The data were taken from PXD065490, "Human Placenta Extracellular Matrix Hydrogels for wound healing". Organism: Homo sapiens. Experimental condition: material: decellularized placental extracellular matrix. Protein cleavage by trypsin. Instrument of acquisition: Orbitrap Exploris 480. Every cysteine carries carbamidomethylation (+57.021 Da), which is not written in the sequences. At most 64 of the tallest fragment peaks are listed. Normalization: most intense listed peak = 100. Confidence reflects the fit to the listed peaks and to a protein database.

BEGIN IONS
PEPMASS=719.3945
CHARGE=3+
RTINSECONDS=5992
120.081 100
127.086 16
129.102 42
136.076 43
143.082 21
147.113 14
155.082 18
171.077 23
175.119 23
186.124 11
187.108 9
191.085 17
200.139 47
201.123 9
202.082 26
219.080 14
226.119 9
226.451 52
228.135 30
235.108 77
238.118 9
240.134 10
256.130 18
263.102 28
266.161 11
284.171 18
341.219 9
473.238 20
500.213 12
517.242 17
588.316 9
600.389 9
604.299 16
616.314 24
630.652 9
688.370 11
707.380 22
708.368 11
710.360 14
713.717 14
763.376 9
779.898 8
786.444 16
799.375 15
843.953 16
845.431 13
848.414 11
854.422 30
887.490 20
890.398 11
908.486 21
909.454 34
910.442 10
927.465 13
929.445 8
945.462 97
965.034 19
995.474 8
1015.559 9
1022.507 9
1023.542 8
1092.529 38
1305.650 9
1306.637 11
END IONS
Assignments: [(175.119, "y1"), (200.139, "a2"), (228.135, "b2"), (341.219, "b3"), (600.389, "y5"), (713.717, "prec-NH3+++"), (779.898, "y14++"), (786.444, "y7"), (843.953, "y15++"), (887.490, "y8"), (908.486, "y16++"), (965.034, "y17++"), (1015.559, "y9")]
Peptide matches:
1. NLLEKGKTEQQTADQLLAR | 0.99
Modifications: none | Chemical formula: C91H158N28O32 | Precursor mass error: +0.9 ppm | Precursor neutral mass: 2155.162 Da | Residues whose order the peaks leave open: N1-L2, G6-Q10, A13-D14, Q15-A18